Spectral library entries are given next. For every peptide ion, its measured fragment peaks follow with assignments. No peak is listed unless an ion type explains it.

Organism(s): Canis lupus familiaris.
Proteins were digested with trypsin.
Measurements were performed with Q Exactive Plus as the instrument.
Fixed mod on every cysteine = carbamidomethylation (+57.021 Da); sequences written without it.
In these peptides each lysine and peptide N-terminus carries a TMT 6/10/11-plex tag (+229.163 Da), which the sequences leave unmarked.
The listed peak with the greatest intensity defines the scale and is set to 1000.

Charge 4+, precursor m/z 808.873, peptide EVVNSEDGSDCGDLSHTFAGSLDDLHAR
-----
[102.055,265] immonium E
[110.072,550] immonium H
[112.087,117] immonium R-17
[120.081,120] immonium F
[133.043,152] immonium C(cam)
[145.061,54] internal GS
[173.055,69] internal DG
[175.119,344] y1
[189.087,61] internal SE-28
[199.071,83] internal SE-18
[217.082,115] internal SE
[225.098,105] internal SH
[230.170,1000] intact tag
[239.114,58] internal HT
[242.076,70] internal DGS-18
[246.156,116] y2
[260.087,59] internal DGS
[314.096,54] internal SED-18
[331.219,123] a1
[332.108,68] internal SED
[333.084,108] internal DCG
[359.212,444] b1
[366.185,69] y3-17
[383.215,142] y3
[430.286,157] a2
[458.281,856] b2
[496.300,394] y4
[529.353,68] a3
[557.350,733] b3
[611.328,209] y5
[671.394,539] b4
[726.354,146] y6
[740.417,151] b5-18
[758.427,222] b5
[839.430,69] y7
[859.470,60] a6
[887.467,122] b6
[906.431,51] y17^2
[926.469,59] y8
[983.490,247] y9
[986.449,78] y18^2
[1002.492,93] b7
[1054.529,245] y10
[1115.983,77] y21^2
[1201.594,204] y11
[1302.642,182] y12
[1439.693,71] y13
-----
Confidence in the match: 0.99

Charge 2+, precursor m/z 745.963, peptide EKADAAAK
-----
[230.170,1000] intact tag
[331.218,104] a1
[359.215,130] b1
[376.276,319] y1
[447.312,147] y2
[451.775,74] b4^2
[518.348,89] y3
[566.862,104] y7^2
[589.387,461] y4
[704.420,133] y5
[716.469,166] b2
[787.508,104] b3
[902.537,507] b4
[973.575,103] b5
[1044.609,167] b6
[1115.639,108] b7
-----
Confidence in the match: 0.99

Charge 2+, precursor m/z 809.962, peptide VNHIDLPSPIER
-----
[110.072,274] immonium H
[112.088,35] immonium R-17
[158.093,76] y1-17
[167.082,22] internal PS-18
[175.119,395] y1
[183.149,79] internal LP-28
[185.092,50] internal PS
[211.145,61] internal LP
[230.170,1000] intact tag
[252.109,65] internal NH
[287.136,25] y2-17
[301.243,245] a1
[329.238,260] b1
[340.187,48] internal PIE
[366.175,33] internal HID
[395.230,30] internal LPSP
[415.287,38] a2
[443.280,204] b2
[461.271,42] b6^2
[480.222,45] internal NHID
[497.273,76] y4-17
[509.801,24] b7^2
[514.302,70] y4
[524.274,22] internal PSPIE
[544.308,48] b8-18^2
[552.347,129] a3
[580.338,221] b3
[665.433,23] a4
[680.377,26] y6-18
[693.427,67] b4
[698.382,176] y6
[791.430,39] b5-17
[793.453,36] y7-18
[794.443,54] y7-17
[801.445,76] precursor-17^2
[893.542,32] a6
[909.483,26] y8-17
[921.540,66] b6
[926.494,126] y8
[1039.578,90] y9
[1176.630,64] y10
[1290.686,128] y11
[1444.780,37] b11
-----
Confidence in the match: 0.99

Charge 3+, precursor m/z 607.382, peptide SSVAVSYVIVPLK
-----
[136.076,969] immonium Y
[169.097,39] internal SV-18
[169.133,13] internal VP-28
[183.149,121] internal PL-28
[185.165,57] internal VI-28
[187.108,19] internal SV
[197.129,13] internal VP
[211.144,27] internal PL
[213.159,27] internal VI
[223.108,34] internal SY-28
[230.170,234] intact tag
[235.144,29] internal YV-28
[251.102,26] internal SY
[263.139,24] internal YV
[289.207,11] a1
[293.710,194] y3^2
[317.203,29] b1
[376.275,486] y1
[404.234,48] b2
[475.308,28] a3
[489.359,233] y2
[503.303,165] b3
[546.346,25] a4
[568.401,23] y3-18
[574.340,327] b4
[586.412,1000] y3
[645.414,21] a5
[673.408,230] b5
[685.480,140] y4
[742.429,464] b6-18
[760.440,358] b6
[798.565,44] y5
[895.514,48] a7
[905.493,158] b7-18
[923.502,241] b7
[994.578,13] a8
[1022.572,184] b8
[1135.649,23] b9
-----
Confidence in the match: 0.99

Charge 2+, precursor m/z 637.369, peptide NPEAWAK
-----
[102.055,14] immonium E
[159.092,25] immonium W
[230.170,1000] intact tag
[298.140,81] internal PEA
[316.218,171] a1
[344.213,397] b1
[376.276,271] y1
[441.265,21] b2
[447.313,170] y2
[542.316,34] a3
[553.281,15] b3-17
[555.255,15] internal PEAWA
[570.309,103] b3
[613.354,24] a4
[628.361,18] precursor-18^2
[628.856,59] precursor-17^2
[633.393,99] y3
[641.344,106] b4
[704.431,122] y4
[799.426,27] a5
[827.424,64] b5
[833.473,29] y5
[898.467,33] b6
[930.525,224] y6
-----
Confidence in the match: 0.99

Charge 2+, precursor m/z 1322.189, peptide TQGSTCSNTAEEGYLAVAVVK
-----
[136.076,175] immonium Y
[171.112,66] internal AV
[201.086,62] internal AE
[221.092,45] internal GY
[230.170,941] intact tag
[242.150,36] internal AVA
[303.222,80] a1
[316.113,41] internal EEG
[331.218,292] b1
[334.175,36] internal GYL
[350.135,34] internal EGY
[376.276,1000] y1
[387.149,30] internal AEEG
[431.281,78] a2
[441.266,42] b2-18
[459.276,274] b2
[475.344,649] y2
[516.301,156] b3
[574.412,396] y3
[575.331,92] a4
[603.330,188] b4
[645.450,545] y4
[676.382,78] a5
[686.374,36] b5-18
[704.377,187] b5
[744.519,219] y5
[815.554,258] y6
[836.413,87] a6
[864.412,157] b6
[923.441,38] a7
[928.643,138] y7
[951.447,124] b7
[1065.488,260] b8
[1091.691,44] y8
[1138.532,51] a9
[1148.720,171] y9
[1166.529,236] b9
[1219.558,32] b10-18
[1237.566,187] b10
[1277.749,69] y10
[1313.186,202] precursor-18^2
[1313.671,227] precursor-17^2
[1366.619,189] b11
[1406.814,49] y11
[1477.863,49] y12
[1495.656,149] b12
[1552.671,131] b13
[1578.878,41] y13
[1687.735,53] a14
[1715.714,105] b14
[1828.791,57] b15
[1899.837,35] b16
[1998.895,63] b17
-----
Confidence in the match: 0.99